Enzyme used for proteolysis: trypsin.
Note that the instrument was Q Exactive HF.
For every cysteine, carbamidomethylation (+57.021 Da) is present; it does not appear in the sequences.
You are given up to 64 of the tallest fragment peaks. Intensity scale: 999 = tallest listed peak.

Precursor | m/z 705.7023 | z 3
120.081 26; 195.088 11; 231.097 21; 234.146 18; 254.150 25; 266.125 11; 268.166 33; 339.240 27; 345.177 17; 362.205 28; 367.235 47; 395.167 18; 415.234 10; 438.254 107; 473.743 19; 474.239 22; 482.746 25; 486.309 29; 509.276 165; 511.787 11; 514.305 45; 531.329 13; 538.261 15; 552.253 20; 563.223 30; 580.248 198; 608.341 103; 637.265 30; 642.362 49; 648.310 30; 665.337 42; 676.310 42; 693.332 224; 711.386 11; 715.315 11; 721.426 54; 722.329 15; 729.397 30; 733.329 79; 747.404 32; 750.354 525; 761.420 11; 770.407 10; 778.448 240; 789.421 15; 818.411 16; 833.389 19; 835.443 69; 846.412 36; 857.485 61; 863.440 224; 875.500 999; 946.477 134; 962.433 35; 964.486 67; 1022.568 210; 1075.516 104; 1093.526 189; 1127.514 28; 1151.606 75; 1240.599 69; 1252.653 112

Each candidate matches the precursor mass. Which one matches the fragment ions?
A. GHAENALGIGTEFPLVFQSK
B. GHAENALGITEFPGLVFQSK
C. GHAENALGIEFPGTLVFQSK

B, sequence GHAENALGITEFPGLVFQSK. Matched b and y ions by option: 13 for A, 23 for B and 13 for C.

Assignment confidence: very strong, 99%
Marked peaks: 875.500 y8, 750.354 b8, 778.448 y7, 693.332 b7, 863.440 b9, 1022.568 y9, 580.248 b6, 1093.526 b11, 509.276 y4, 946.477 b10-H2O, 1252.653 y11, 438.254 y8²⁺, 1075.516 b11-H2O, 608.341 y5, 733.329 b8-NH3, 1151.606 y10, 835.443 a9, 1240.599 b12, 964.486 b10, 857.485 y8-H2O, 721.426 y6, 642.362 PGLVFQ internal, 367.235 PGLV internal, 514.305 PGLVF internal, 676.310 b7-NH3, 665.337 a7, 846.412 b9-NH3, 268.166 PGL internal, 563.223 b6-NH3, 362.205 y3, 120.081 F immonium, 482.746 b10²⁺, 231.097 TE internal, 552.253 a6, 473.743 b10-H2O²⁺, 395.167 b4, 234.146 y2, 345.177 y3-NH3, 538.261 b11-H2O²⁺, 266.125 b3, 511.787 y9²⁺, 195.088 b2, 761.420 y7-NH3, 415.234 FPGL internal